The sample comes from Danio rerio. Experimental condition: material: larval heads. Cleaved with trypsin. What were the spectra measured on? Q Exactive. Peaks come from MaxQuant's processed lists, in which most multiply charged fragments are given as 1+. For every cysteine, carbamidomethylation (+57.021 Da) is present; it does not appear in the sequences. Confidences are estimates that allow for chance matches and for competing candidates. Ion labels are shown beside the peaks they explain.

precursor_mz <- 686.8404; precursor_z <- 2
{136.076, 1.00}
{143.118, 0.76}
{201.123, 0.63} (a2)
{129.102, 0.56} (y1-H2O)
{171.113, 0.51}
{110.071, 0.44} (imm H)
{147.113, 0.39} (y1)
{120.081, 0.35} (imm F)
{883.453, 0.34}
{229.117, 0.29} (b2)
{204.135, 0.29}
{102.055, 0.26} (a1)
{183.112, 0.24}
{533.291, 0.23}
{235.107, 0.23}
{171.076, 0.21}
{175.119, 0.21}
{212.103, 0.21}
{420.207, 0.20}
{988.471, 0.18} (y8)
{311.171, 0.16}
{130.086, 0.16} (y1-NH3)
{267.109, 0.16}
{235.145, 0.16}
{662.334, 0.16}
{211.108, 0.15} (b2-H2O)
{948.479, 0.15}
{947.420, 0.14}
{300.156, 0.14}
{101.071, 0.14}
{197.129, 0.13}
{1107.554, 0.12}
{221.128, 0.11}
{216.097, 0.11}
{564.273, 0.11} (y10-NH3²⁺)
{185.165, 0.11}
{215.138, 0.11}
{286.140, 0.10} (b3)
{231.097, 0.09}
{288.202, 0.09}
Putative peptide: EVGVELFDEAHK
Chance of being right: 90%
Also possible: none
Mods: none
Calculated monoisotopic mass: 1371.6670 Da
Mass error: -0.6 ppm
Bond coverage: 4 of 11
From protein: glutathione transferase (gstt1a, E7EZ94)
Protein positions: 201-212
Species: Danio rerio
Measured neutral mass: 1371.666 Da